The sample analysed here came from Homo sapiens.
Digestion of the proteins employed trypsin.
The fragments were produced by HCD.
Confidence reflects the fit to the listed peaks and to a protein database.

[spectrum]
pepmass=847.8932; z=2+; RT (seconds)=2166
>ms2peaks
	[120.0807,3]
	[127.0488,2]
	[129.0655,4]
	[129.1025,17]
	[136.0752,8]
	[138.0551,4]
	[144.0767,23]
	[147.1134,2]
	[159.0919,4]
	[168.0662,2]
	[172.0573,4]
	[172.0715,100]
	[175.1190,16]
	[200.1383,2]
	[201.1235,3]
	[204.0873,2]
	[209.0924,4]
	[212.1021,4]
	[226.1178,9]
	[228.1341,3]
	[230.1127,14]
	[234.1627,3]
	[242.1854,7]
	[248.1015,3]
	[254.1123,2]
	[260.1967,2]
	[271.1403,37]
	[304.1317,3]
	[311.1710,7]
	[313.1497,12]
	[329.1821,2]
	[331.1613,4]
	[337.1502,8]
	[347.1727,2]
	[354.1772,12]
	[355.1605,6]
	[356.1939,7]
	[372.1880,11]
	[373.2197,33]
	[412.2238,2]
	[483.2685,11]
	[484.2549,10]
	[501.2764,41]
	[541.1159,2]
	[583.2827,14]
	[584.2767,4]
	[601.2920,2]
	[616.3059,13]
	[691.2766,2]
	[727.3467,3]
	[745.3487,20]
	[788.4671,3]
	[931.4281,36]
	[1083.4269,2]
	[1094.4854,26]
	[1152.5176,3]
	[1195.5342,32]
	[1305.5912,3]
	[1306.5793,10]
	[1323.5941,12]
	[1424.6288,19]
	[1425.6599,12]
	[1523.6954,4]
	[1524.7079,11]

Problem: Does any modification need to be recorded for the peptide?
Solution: Yes. Mods: carbamylation on the N-terminus.

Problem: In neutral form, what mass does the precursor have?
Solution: A neutral mass of 1693.772 Da follows from (m/z − 1.00728) × 2.

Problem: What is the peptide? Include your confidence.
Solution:
  [+43.0058]-QVTQTYWEDQPTR - firm, 99%

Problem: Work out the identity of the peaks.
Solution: 172.0715: b1; 501.2764: y4; 271.1403: b2; 931.4281: y7; 373.2197: y3; 1195.5342: y9; 1094.4854: y8; 144.0767: a1; 745.3487: y6; 1424.6288: y11; 175.1190: y1; 230.1127: internal TQ; 583.2827: b5-H2O; 616.3059: y5; 1323.5941: y10; 354.1772: b3-H2O; 313.1497: internal TQT-H2O; 483.2685: y4-H2O; 372.1880: b3; 1306.5793: y10-NH3; 484.2549: y4-NH3; 226.1178: internal QP; 136.0752: imm(Y); 356.1939: y3-NH3; 311.1710: internal VTQ-H2O; 355.1605: b3-NH3; 212.1021: internal TQ-H2O; 331.1613: internal TQT; 159.0919: imm(W); 1523.6954: y12; 201.1235: internal VT; 1305.5912: y10-H2O; 727.3467: y6-H2O; 601.2920: b5; 329.1821: internal VTQ; 254.1123: b2-NH3

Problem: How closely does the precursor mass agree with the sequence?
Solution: Calculated m/z: 847.8921; error: +1.3 ppm.

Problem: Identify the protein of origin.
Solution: Thrombospondin-2 (THBS2, P35442), residues 1044 to 1056.